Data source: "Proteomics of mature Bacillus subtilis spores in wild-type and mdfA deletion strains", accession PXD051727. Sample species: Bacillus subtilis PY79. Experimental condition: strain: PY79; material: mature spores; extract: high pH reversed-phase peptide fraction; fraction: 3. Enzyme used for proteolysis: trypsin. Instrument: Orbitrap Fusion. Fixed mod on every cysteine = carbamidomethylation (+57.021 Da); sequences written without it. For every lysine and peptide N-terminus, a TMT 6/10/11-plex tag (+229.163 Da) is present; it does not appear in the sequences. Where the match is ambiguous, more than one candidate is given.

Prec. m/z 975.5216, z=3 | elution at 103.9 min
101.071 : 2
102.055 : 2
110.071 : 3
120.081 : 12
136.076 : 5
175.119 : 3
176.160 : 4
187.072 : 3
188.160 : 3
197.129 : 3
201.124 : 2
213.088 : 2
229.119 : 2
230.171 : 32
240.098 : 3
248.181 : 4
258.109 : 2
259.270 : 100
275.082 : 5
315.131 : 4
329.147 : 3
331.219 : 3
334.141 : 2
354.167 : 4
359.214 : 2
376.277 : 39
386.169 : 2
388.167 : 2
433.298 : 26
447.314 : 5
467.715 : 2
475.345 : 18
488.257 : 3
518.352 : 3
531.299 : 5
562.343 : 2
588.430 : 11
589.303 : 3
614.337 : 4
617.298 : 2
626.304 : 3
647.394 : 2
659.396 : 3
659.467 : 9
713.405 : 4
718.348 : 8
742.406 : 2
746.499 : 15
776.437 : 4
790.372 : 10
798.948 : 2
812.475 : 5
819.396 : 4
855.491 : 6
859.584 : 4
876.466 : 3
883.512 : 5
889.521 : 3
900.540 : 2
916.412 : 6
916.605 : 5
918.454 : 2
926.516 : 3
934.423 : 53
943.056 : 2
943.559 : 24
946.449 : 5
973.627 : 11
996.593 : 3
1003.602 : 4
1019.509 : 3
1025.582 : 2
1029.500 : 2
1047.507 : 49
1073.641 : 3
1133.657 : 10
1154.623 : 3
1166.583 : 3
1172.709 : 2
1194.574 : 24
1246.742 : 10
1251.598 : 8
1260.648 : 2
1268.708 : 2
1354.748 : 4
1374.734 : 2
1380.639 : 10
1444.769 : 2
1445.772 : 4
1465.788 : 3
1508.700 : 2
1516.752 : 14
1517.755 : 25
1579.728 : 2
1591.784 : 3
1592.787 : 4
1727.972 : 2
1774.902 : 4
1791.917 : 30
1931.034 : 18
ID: EETETDLFGEQAVLCGGLSALVK, probability 0.90
PTMs: only the fixed ones | Calculated mass: 2923.5254 Da | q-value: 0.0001 | Protein's organism: Bacillus subtilis | Observed mass: 2923.543 Da | Order not fixed by the main ion series: none
Peaks accounted for:
101.071  Q immonium
102.055  E immonium
120.081  F immonium
187.072  int GE
201.124  int LS
229.119  int DL
230.171  tag ion
240.098  int EQ-H2O
258.109  int EQ
275.082  int CGG
315.131  int GEQ
329.147  int EQA
331.219  a1
334.141  int FGE
359.214  b1
376.277  y1
386.169  int GEQA
388.167  int LCGG
475.345  y2
488.257  b2
588.430  y3
589.303  b3
659.467  y4
718.348  b4
746.499  y5
819.396  b5
859.584  y6
916.412  b6-H2O
916.605  y7
934.423  b6
973.627  y8
1019.509  a7
1029.500  b7-H2O
1047.507  b7
1133.657  y9
1166.583  a8
1194.574  b8
1246.742  y10
1251.598  b9
1380.639  b10
1508.700  b11
1579.728  b12